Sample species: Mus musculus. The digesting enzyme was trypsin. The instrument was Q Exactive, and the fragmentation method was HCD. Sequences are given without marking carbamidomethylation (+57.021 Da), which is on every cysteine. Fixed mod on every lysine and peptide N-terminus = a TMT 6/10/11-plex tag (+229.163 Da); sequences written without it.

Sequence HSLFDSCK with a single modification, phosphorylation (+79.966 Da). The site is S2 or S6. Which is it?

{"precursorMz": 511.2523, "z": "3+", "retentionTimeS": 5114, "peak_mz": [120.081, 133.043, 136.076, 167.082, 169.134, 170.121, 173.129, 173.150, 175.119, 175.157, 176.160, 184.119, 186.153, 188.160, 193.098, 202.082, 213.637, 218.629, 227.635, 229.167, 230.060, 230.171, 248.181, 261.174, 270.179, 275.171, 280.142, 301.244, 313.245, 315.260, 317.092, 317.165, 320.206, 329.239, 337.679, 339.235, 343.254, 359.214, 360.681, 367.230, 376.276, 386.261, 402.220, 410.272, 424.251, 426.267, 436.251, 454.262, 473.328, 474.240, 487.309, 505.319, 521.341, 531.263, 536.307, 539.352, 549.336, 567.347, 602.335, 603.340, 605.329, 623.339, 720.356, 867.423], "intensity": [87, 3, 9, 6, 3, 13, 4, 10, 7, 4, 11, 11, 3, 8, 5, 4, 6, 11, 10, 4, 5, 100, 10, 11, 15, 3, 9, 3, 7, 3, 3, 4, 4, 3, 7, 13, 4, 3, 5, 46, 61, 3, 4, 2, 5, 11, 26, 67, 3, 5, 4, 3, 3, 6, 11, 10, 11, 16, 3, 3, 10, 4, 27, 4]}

S6, not S2, is consistent with b2^2 at 227.635, b2 at 454.262 and b3 at 567.347. The peptide is HSLFDS(+79.97)CK, with the modification on S6.

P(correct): 0.99
Ion assignments:
376.28 → y1
536.31 → y2
367.23 → b1
184.12 → b1^2
454.26 → b2
227.64 → b2^2
567.35 → b3
605.33 → y3-H3PO4
720.36 → y4-H3PO4
360.68 → y4-H3PO4^2
867.42 → y5-H3PO4
436.25 → b2-H2O
218.63 → b2-H2O^2
549.34 → b3-H2O
275.17 → b3-H2O^2
339.24 → a1
426.27 → a2
539.35 → a3
120.08 → Imm-F
133.04 → Imm-C(cam)
230.17 → cleaved tag